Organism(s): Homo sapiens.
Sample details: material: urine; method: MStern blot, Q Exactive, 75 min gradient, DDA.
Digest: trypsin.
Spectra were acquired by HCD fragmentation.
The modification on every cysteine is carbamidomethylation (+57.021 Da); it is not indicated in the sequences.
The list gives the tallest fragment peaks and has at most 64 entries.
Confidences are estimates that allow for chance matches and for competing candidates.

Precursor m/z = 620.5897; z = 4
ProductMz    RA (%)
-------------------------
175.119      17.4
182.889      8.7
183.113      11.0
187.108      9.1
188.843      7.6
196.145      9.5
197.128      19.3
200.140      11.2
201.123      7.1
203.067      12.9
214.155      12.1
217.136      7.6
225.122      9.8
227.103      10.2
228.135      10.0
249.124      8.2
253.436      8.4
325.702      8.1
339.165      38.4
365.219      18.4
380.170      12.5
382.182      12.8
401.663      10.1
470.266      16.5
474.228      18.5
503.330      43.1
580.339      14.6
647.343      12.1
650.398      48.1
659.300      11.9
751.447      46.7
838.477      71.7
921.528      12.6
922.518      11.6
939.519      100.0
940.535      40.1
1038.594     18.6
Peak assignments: 175.12 y1 +R; 503.33 y4 +SKL; 650.40 y5 +F; 325.70 y5^2; 751.45 y6 +T; 838.48 y7 +S; 939.52 y8 +T; 470.27 y8^2; 1038.59 y9 +V; 200.14 y3-NH3^2; 225.12 b2-NH3; 339.17 b3-NH3; 580.34 b5-NH3; 214.16 a2; 183.11 internal VT-H2O; 187.11 internal SV; 201.12 internal VT; 203.07 internal DS; 228.14 internal LN; 249.12 internal TF
Sequence: QLNLKLLDNWDSVTSTFSKLR as its M+1 isotope - 90%
Calculated monoisotopic mass: 2477.3278 Da | Matched intensity: 69% | Bond coverage: 7 of 20 | Source protein: Apolipoprotein A-I (APOA1, P02647) | Position in protein: 65-85 | Precursor neutral mass: 2478.330 Da (M+1 peak) | Order not fixed by the main ion series: Q1-S12, S18-L20